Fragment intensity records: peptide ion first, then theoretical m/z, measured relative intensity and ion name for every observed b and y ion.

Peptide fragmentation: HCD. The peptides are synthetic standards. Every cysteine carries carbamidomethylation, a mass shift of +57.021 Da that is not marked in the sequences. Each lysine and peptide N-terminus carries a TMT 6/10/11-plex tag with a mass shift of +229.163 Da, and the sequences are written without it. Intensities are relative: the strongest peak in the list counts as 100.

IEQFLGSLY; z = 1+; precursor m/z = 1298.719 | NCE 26
343.254 ... 13 b1; 382.197 ... 1 y3; 472.297 ... 19 b2;
600.355 ... 32 b3; 699.371 ... 2 y6; 747.424 ... 66 b4;
827.430 ... 2 y7; 860.508 ... 100 b5; 917.529 ... 47 b6;
956.472 ... 3 y8; 1004.561 ... 83 b7; 1117.646 ... 100 b8

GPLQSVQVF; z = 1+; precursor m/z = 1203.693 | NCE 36
166.086 ... 2 y1; 287.192 ... 35 b1; 384.244 ... 11 b2;
497.328 ... 43 b3; 625.387 ... 97 b4; 712.419 ... 100 b5;
811.488 ... 44 b6; 939.546 ... 65 b7; 1038.615 ... 10 b8

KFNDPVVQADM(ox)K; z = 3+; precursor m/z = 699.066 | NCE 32
376.276 ... 4 y1; 419.221 ... 1 y5++; 424.773 ... 3 b3++;
468.755 ... 1 y6++; 482.287 ... 100 b4++; 523.311 ... 5 y2;
530.813 ... 7 b5++; 580.347 ... 27 b6++; 587.428 ... 1 b1;
629.882 ... 21 b7++; 638.338 ... 4 y3; 693.911 ... 12 b8++;
709.375 ... 7 y4; 729.429 ... 4 b9++; 786.943 ... 7 b10++;
837.434 ... 7 y5; 936.502 ... 4 y6; 963.566 ... 7 b4;
1132.623 ... 11 y8; 1159.688 ... 3 b6; 1258.756 ... 3 b7